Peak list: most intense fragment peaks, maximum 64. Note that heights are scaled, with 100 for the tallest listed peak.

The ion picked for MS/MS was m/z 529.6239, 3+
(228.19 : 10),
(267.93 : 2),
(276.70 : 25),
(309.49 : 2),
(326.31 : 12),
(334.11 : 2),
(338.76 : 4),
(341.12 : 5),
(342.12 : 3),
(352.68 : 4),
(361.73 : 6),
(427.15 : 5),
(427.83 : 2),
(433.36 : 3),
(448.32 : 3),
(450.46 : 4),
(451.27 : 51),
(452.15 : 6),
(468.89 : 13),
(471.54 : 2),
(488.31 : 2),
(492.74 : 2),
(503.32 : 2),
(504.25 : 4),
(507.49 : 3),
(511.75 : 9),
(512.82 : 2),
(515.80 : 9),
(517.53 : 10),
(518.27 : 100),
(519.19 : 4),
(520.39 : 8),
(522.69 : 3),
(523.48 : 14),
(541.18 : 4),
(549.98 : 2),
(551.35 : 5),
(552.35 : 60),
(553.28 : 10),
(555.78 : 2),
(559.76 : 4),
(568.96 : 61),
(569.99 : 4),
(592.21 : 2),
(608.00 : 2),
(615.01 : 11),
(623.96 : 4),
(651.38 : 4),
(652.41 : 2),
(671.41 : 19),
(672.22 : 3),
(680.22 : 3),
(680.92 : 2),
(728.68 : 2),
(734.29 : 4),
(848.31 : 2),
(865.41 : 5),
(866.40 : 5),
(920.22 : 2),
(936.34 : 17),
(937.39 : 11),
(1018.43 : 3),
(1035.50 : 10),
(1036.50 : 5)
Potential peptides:
1) LNIFDMMAVTK(tmtpro), probability 0.99
Modified residues: a TMTpro tag on K11
Elemental formula: C65[13C]7H120N14[15N]2O19S2
Error: -2.1 ppm
Matched intensity: 76%
Bonds covered: 9 of 10
From protein: Small ribosomal subunit protein mS31 (MRPS31, Q92665)
Taxon: Homo sapiens
Neutral mass: 1585.850 Da
Peaks accounted for:
  228.19 b2
  276.70 y2++
  326.31 y3++
  341.12 b3
  361.73 y4++
  451.27 y1
  452.15 y1 M+1
  468.89 b8++
  488.31 b4
  492.74 y6++
  518.27 b9++
  552.35 y2
  553.28 y2 M+1
  568.96 b10++
  615.01 y8-H2O++
  623.96 y8++
  651.38 y3
  652.41 y3 M+1
  671.41 y9-H2O++
  734.29 b6
  848.31 b7-NH3
  865.41 b7
  936.34 b8
  937.39 b8 M+1
  1018.43 b9-NH3
  1035.50 b9
  1036.50 b9 M+1

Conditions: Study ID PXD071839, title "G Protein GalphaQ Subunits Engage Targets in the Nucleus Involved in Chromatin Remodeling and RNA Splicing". The origin of the sample is Homo sapiens. Sample conditions: strain: HEK293A; material: cells; extract: streptavidin pulldown of biotinylated proteins; multiplexed conditions: Galphaq(Q209L)-TurboID, Galphaq(wild type)-TurboID, TurboID-CaaX control. The proteins were cleaved with trypsin. Note that the data were acquired on Orbitrap Fusion with CID fragmentation. Fragment m/z values are accurate only to about 0.5.